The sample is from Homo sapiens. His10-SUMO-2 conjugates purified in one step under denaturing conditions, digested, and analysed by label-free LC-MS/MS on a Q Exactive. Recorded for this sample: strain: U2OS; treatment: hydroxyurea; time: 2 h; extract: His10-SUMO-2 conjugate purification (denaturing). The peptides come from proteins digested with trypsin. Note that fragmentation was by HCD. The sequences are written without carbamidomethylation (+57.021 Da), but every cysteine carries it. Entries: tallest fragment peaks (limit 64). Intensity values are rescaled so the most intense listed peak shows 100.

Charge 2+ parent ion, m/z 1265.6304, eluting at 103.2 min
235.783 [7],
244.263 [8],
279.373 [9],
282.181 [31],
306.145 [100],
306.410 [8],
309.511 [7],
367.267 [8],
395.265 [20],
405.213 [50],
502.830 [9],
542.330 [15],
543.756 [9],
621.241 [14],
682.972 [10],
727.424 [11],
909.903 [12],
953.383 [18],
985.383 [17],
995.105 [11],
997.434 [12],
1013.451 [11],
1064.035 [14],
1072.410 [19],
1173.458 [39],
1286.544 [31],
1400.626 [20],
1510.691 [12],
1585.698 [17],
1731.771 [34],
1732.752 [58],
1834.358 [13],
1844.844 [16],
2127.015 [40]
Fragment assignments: 621.241 = y5, 985.383 = y8 +SNY, 1072.410 = y9 +S, 1173.458 = y10 +T, 1286.544 = y11 +L, 1731.771 = y15, 1844.844 = y16 +I, 306.145 = b2 +(carb)-VY, 405.213 = b3 +V, 282.181 = int(PAL), 395.265 = int(PALI)
Assignment: (carb)-VYVPALIFGQLLTSSNYDDDEK
Confidence: 90%
Modifications: carbamylation on the N-terminus; Error: +7.4 ppm; Explained intensity: 52%; Source protein: DNA topoisomerase 2-beta (TOP2B, Q02880); Protein positions: 156-177; Taxon: Homo sapiens; Precursor neutral mass: 2529.246 Da; Stretches of unproven order: V1-Y2, P4-L6, F8-L11, S15-Y17, D18-K22